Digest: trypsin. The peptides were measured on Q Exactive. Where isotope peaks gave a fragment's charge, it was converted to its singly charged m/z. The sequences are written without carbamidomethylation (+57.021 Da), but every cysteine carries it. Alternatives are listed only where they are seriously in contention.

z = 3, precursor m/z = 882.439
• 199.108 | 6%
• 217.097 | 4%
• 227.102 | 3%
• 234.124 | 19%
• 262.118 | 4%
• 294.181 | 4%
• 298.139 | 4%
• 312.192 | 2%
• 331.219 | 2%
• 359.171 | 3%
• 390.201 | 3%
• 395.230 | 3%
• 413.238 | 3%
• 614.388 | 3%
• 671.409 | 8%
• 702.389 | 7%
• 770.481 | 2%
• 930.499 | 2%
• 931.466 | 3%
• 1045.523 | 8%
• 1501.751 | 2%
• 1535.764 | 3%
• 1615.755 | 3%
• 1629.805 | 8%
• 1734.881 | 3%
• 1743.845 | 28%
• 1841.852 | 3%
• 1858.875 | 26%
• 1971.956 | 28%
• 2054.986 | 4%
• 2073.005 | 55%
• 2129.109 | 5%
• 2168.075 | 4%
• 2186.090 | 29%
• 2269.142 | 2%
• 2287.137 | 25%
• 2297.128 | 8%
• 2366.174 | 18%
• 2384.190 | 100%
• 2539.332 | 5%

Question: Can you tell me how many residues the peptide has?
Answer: Peptide length = 23 residues.

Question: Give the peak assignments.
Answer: int PT at 199.108 | a2 at 234.124 | b2 at 262.118 | int PTL-H2O at 294.181 | int PTL at 312.192 | y2 at 331.219 | b3 at 359.171 | int PTLT at 413.238 | y5 at 702.389 | y7 at 930.499 | y8 at 1045.523 | y12 at 1501.751 | y14 at 1629.805 | y15 at 1743.845 | y16-NH3 at 1841.852 | y16 at 1858.875 | y17 at 1971.956 | y20-H2O at 2269.142 | y20 at 2287.137 | y21-H2O at 2366.174 | y21 at 2384.190

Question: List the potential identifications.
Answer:
1) NFPTLTLDNGAEVLDDLDEIERR (99%)

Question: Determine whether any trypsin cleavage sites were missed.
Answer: 1 missed: after R22.

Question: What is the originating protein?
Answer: CLIC N-terminal domain-containing protein (NEMVEDRAFT_v1g242968, A7S5C0), residues 64 to 86.

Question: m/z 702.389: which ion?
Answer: The ion y5 gives the peak at m/z 702.389; it corresponds to the last 5 residues (EIERR), charge 1+.